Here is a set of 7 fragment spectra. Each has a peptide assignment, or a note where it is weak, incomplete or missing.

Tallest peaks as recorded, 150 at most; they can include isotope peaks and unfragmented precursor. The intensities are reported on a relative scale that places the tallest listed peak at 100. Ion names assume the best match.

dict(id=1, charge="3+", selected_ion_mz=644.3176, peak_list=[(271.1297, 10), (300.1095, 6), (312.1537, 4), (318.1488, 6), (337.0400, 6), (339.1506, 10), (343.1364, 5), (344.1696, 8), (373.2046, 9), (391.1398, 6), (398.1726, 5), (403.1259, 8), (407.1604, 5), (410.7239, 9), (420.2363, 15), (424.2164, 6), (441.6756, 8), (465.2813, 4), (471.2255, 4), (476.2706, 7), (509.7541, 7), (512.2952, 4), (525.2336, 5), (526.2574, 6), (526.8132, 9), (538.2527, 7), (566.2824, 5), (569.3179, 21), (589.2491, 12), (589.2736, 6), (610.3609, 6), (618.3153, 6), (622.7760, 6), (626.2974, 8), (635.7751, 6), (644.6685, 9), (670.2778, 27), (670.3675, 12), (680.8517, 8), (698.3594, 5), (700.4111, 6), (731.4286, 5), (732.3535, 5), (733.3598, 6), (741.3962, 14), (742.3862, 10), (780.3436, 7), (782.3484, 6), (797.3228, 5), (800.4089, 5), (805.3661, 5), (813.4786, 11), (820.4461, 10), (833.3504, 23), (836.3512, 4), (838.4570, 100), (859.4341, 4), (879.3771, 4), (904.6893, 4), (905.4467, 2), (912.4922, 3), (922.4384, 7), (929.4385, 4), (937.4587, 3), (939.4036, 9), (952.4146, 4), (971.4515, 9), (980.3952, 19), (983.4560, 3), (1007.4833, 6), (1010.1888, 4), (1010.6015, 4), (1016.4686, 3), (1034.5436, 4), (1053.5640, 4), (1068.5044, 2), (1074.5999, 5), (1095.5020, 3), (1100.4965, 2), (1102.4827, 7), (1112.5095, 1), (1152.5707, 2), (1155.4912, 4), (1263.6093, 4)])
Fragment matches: 410.72 (y(8)-H2O++); 476.27 (y(9)++); 512.30 (y(4)+); 538.25 (b(8)-H2O++); 569.32 (y(5)+); 670.28 (b(5)+); 670.37 (y(6)+); 741.40 (y(7)+); 820.45 (y(8)-H2O+); 833.35 (b(6)+); 838.46 (y(8)+); 952.41 (a(7)+); 980.40 (b(7)+)
Proposed peptide: VHC[+57.0215]C[+57.0215]LYFIPATGHSLR (confidence 99%)
Residues whose order the peaks leave open: V1-L5, H13-R16

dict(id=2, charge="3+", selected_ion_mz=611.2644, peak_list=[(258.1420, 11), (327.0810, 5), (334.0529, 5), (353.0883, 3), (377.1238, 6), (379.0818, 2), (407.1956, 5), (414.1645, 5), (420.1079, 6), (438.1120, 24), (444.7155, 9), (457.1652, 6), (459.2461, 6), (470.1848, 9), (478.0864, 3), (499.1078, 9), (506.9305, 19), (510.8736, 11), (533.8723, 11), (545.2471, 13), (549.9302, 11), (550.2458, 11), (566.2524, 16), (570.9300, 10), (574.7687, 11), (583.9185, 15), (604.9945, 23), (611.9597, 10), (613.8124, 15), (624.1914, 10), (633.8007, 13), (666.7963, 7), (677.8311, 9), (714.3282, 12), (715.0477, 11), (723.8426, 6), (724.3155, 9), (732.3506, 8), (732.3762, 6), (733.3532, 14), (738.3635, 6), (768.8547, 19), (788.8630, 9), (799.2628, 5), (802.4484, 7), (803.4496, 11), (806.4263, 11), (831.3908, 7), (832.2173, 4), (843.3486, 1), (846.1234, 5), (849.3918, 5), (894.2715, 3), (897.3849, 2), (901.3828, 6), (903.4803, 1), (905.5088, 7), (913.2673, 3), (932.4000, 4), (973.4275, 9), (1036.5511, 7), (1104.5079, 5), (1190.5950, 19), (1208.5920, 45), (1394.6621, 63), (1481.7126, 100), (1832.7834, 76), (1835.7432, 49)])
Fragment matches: 258.14 (y(2)-NH3+); 334.05 (b(2)-NH3+); 420.11 (b(3)-H2O+); 438.11 (b(3)+); 624.19 (b(4)+); 732.35 (y(12)-H2O++); 802.45 (y(6)+); 843.35 (b(13)++); 903.48 (y(7)+); 1190.60 (y(10)-H2O+); 1208.59 (y(10)+); 1394.66 (y(11)+); 1481.71 (y(12)+)
Proposed peptide: C[+119.0041]QSWSSMTPHRHQK (confidence 40%)

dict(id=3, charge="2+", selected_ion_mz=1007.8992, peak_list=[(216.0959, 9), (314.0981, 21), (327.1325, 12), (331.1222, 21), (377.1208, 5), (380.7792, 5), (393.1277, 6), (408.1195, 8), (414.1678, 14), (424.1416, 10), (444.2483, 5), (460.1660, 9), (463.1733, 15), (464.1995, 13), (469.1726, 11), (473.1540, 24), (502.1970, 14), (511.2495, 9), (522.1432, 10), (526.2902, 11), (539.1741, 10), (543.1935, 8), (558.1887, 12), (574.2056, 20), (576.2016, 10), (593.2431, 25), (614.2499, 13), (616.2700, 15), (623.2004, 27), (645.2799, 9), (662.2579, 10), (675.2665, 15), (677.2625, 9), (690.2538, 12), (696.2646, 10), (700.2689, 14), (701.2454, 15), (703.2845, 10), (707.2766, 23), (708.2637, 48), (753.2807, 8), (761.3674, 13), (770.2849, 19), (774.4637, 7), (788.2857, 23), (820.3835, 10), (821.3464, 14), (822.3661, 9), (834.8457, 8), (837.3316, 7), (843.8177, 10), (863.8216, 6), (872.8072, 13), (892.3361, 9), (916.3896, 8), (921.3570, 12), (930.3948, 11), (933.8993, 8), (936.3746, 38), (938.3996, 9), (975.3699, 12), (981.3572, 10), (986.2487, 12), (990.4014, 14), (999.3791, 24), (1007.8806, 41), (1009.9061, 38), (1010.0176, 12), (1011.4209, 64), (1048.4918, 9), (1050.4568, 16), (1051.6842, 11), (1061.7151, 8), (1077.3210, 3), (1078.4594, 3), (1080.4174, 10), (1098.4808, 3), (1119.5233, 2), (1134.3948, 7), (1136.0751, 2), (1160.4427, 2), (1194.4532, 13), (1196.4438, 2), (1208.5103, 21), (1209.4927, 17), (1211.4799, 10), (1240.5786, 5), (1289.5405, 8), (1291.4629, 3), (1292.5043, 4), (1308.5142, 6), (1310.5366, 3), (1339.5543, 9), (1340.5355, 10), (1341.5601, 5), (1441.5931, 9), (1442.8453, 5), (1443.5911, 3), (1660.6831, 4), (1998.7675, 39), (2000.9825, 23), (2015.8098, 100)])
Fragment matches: 216.10 (b(2)+); 314.10 (b(3)-NH3+); 331.12 (b(3)+); 393.13 (int. TMC[+57.0215]); 460.17 (int. DDQT); 464.20 (y(3)+); 574.21 (b(5)+); 576.20 (y(4)-NH3+); 593.24 (y(4)+); 662.26 (y(10)-NH3++); 675.27 (b(6)+); 690.25 (y(5)-H2O+); 708.26 (y(5)+); 788.29 (b(7)-H2O+); 821.35 (y(6)+); 936.37 (y(7)+); 999.38 (parent-NH3++); 1194.45 (b(10)+); 1209.49 (y(9)+); 1289.54 (b(11)-H2O+); 1340.54 (y(10)+); 1441.59 (y(11)+)
Proposed peptide: TNDDQTMC[+57.0215]LDIN[+0.9840]EC[+57.0215]ER (confidence 80%)

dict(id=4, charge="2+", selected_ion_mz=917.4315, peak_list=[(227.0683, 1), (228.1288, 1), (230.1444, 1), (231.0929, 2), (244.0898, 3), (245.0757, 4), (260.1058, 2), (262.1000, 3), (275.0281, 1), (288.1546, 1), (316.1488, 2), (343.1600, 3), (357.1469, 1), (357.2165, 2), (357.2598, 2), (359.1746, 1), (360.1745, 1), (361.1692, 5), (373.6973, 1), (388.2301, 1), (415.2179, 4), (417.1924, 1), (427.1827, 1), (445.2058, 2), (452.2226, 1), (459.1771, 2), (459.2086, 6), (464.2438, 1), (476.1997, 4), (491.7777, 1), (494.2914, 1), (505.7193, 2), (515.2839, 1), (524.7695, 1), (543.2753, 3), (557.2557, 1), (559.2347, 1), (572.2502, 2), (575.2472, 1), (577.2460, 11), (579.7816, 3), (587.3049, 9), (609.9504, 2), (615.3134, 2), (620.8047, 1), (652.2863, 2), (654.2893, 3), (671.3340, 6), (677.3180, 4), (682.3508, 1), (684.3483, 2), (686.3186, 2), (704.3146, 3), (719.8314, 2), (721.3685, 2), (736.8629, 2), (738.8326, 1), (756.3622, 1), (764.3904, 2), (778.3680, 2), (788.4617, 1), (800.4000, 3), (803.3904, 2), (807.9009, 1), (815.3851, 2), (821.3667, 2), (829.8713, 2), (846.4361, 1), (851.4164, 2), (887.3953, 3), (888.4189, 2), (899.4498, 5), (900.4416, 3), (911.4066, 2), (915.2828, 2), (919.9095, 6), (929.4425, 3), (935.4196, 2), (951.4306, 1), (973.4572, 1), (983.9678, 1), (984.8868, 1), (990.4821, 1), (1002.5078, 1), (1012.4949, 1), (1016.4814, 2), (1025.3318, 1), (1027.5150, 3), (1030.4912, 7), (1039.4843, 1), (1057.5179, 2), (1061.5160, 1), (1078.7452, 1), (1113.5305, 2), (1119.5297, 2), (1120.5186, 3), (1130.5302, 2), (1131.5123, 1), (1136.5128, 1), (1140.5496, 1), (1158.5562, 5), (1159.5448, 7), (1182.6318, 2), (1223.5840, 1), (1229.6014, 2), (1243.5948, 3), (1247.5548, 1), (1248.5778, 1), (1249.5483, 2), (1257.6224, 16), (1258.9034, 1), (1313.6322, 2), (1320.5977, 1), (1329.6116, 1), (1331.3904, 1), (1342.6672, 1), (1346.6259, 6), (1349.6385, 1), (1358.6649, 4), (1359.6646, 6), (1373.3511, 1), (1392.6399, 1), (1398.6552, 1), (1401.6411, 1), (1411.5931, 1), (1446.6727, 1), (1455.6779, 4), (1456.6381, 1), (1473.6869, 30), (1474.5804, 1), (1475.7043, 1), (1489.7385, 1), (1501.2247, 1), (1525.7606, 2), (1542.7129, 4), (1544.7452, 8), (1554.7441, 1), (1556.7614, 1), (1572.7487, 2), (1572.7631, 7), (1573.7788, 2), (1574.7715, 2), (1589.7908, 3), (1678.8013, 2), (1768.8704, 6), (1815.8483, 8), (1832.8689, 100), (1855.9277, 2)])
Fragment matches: 244.09 (y(2)-H2O+); 245.08 (y(2)-NH3+); 262.10 (y(2)+); 316.15 (int. VTD); 343.16 (y(3)-H2O+); 357.22 (int. IDK); 359.17 (int. MQV); 361.17 (y(3)+); 415.22 (int. VTDV); 459.18 (y(4)-NH3+); 459.21 (b(4)+); 476.20 (y(4)+); 559.23 (y(5)-H2O+); 572.25 (int. PSQMQ); 577.25 (y(5)+); 579.78 (b(10)++); 587.30 (b(5)+); 620.80 (b(11)-NH3++); 671.33 (b(12)-NH3++); 684.35 (b(6)+); 778.37 (b(14)-NH3++); 899.45 (b(8)+); 935.42 (y(8)+); 1012.49 (b(9)-H2O+); 1030.49 (b(9)+); 1140.55 (b(10)-H2O+); 1158.56 (b(10)+); 1247.55 (y(11)+); 1257.62 (b(11)+); 1358.66 (b(12)+); 1359.66 (b(12)+ isotope); 1455.68 (b(13)-H2O+); 1456.64 (b(13)-NH3+); 1473.69 (b(13)+); 1554.74 (b(14)-H2O+); 1572.76 (b(14)+); 1573.78 (b(14)+ isotope); 1574.77 (b(14)+ 2nd isotope)
Proposed peptide: TEIDKPSQMQVTDVQD (confidence 99%)
Residues whose order the peaks leave open: T1-D4, S7-Q8, Q15-D16

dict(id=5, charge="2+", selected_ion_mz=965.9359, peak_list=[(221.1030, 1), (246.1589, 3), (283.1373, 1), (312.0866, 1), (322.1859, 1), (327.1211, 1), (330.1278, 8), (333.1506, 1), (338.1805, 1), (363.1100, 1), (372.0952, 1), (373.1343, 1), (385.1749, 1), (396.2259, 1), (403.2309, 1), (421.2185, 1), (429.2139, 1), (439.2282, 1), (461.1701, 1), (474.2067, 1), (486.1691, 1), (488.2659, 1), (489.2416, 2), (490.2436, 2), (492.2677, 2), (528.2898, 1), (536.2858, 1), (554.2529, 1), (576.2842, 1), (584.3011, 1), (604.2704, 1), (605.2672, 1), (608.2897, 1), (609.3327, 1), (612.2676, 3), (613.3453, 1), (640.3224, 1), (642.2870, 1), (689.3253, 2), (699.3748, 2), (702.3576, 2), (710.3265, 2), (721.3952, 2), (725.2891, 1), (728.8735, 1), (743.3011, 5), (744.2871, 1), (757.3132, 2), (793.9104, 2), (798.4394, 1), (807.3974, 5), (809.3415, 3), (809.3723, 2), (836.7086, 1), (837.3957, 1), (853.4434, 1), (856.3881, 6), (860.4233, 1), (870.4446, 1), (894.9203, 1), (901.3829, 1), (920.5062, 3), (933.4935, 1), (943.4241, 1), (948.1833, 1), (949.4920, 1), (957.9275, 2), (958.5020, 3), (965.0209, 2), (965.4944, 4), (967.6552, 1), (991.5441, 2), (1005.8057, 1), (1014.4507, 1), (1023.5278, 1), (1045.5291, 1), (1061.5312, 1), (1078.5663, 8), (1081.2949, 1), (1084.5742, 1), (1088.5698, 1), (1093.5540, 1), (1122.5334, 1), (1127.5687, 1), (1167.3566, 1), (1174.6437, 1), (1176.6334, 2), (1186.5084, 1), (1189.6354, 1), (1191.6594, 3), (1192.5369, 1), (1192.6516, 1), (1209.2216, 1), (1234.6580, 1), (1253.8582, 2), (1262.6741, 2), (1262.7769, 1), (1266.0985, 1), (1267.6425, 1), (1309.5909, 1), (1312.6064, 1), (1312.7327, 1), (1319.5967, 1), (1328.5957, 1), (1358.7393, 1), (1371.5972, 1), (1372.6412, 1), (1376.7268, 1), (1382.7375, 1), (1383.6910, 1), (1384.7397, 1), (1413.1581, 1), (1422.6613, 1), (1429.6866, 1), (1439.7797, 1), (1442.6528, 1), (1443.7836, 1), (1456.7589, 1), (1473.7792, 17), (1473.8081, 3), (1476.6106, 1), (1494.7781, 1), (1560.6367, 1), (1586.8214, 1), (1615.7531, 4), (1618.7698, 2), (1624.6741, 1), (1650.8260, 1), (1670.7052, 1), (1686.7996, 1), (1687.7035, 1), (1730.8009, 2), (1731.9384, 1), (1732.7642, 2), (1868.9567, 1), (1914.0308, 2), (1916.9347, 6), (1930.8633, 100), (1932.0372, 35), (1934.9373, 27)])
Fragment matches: 246.16 (y(2)+); 373.13 (b(4)+); 489.24 (y(4)+); 604.27 (y(5)+); 809.34 (b(8)+); 1122.53 (y(9)+); 1309.59 (b(12)-H2O+); 1372.64 (y(11)+); 1442.65 (b(13)+); 1615.75 (y(14)+); 1730.80 (y(15)+); 1930.86 (parent+)
Proposed peptide: AEDGSVIDYELIDQDAR + a sodium ion in place of a proton (+21.982 Da) (site open) (confidence 40%)

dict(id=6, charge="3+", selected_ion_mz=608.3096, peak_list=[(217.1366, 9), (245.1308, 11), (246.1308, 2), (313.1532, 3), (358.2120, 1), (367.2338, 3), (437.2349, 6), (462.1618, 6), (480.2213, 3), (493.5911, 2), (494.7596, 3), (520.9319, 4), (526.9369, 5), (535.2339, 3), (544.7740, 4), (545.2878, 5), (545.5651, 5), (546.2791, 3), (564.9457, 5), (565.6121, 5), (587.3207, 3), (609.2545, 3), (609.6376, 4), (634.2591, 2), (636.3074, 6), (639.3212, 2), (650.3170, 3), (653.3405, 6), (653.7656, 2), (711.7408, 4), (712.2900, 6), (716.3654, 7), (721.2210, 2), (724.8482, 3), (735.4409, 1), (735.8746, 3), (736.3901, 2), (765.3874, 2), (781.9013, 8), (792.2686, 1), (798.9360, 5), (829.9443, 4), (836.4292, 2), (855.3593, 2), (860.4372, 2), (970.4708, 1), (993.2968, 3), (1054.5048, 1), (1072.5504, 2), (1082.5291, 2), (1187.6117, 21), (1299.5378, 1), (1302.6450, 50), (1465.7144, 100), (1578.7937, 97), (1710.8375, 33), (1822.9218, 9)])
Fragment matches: no ion series assigned
Proposed peptide: unidentified

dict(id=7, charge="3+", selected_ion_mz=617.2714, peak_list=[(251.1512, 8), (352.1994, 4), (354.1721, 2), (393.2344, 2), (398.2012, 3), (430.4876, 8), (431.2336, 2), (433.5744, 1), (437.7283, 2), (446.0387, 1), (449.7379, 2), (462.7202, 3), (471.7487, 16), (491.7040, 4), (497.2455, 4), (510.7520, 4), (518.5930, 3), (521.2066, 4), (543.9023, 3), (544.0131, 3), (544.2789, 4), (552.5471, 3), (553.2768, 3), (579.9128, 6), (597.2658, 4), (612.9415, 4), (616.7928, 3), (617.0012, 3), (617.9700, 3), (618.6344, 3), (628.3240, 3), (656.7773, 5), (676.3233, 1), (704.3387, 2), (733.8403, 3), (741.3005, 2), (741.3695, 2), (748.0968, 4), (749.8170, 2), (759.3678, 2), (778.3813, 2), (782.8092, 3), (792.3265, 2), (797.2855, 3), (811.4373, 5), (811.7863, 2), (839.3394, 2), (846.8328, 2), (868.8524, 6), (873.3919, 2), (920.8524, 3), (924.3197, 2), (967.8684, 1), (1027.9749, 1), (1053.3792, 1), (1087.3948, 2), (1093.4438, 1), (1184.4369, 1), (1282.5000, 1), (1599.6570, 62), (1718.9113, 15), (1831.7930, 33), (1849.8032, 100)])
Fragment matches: 251.15 (b(2)+); 352.20 (b(3)+); 521.21 (y(4)+); 656.78 (y(10)++); 741.30 (y(12)-NH3++); 749.82 (y(12)++); 868.85 (y(14)++); 924.32 (y(7)+); 1087.39 (y(8)+); 1184.44 (y(9)+); 1599.66 (y(13)+); 1849.80 (parent+)
Proposed peptide: IHTGEKPYEC[+57.0215]NEC[+57.0215]GR (confidence 40%); or IHTGEKPYQC[+57.0215]DEC[+57.0215]GR (confidence 35%)
Different peptides fit this precursor.

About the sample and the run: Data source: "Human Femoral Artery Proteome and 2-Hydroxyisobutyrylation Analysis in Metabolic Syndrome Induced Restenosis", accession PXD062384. Species: Homo sapiens. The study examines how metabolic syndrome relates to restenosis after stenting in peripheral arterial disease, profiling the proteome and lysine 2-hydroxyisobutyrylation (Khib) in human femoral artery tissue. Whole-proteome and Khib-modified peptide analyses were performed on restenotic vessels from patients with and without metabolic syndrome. Digested with trypsin. Instrument: timsTOF Pro. Processing: isotope clusters collapsed and converted to charge 1; other peaks left as measured.